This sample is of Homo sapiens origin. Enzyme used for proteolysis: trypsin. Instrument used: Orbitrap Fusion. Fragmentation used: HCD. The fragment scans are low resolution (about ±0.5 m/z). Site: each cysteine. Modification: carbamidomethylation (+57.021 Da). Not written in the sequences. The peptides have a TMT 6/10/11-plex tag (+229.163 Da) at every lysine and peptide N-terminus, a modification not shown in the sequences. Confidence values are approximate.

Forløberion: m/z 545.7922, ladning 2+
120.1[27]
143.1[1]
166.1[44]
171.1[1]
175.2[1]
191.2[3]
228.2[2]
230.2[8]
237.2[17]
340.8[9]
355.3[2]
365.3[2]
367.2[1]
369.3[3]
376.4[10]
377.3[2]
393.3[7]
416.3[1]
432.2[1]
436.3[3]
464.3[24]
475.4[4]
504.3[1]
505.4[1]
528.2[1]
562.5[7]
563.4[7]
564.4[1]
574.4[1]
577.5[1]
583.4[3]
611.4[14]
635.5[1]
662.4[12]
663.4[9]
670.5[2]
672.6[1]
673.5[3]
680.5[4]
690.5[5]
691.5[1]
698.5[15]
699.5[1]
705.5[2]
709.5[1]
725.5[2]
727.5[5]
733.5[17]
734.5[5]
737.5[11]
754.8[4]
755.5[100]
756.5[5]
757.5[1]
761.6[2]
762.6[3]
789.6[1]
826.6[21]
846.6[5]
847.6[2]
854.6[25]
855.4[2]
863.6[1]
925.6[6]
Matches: {"YAFSGVAF": 0.98}
PTMs: only the fixed ones
Formula: C51[13C]4H76N9[15N]O13
Monoisotopic mass: 1089.5698 Da
Matched intensity: 66%
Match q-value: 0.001
From protein: Thymidylate kinase (DTYMK, P23919)
Protein's organism: Homo sapiens
Measured neutral mass: 1089.570 Da
Specificity: one end was not made by the enzyme
Order taken from the database: Y1-A2, S4-G5
Assigned peaks:
120.1[27] "imm. F"
143.1[1] "unknown"
166.1[44] "y1"
171.1[1] "unknown"
175.2[1] "unknown"
191.2[3] "unknown"
228.2[2] "unknown"
230.2[8] "unknown"
237.2[17] "y2"
340.8[9] "unknown"
355.3[2] "unknown"
365.3[2] "unknown"
367.2[1] "unknown"
369.3[3] "unknown"
376.4[10] "unknown"
377.3[2] "unknown"
393.3[7] "unknown"
416.3[1] "unknown"
432.2[1] "unknown"
436.3[3] "a2"
464.3[24] "b2"
475.4[4] "unknown"
504.3[1] "unknown"
505.4[1] "unknown"
528.2[1] "unknown"
562.5[7] "unknown"
563.4[7] "unknown"
564.4[1] "unknown"
574.4[1] "unknown"
577.5[1] "unknown"
583.4[3] "a3"
611.4[14] "b3"
635.5[1] "unknown"
662.4[12] "unknown"
663.4[9] "unknown"
670.5[2] "a4"
672.6[1] "unknown"
673.5[3] "unknown"
680.5[4] "unknown"
690.5[5] "unknown"
691.5[1] "unknown"
698.5[15] "y7 or b4"
699.5[1] "unknown"
705.5[2] "unknown"
709.5[1] "unknown"
725.5[2] "unknown"
727.5[5] "a5"
733.5[17] "unknown"
734.5[5] "unknown"
737.5[11] "b5-18"
754.8[4] "unknown"
755.5[100] "b5"
756.5[5] "b5 iso1"
757.5[1] "unknown"
761.6[2] "unknown"
762.6[3] "unknown"
789.6[1] "unknown"
826.6[21] "a6"
846.6[5] "unknown"
847.6[2] "unknown"
854.6[25] "b6"
855.4[2] "b6 iso1"
863.6[1] "unknown"
925.6[6] "b7"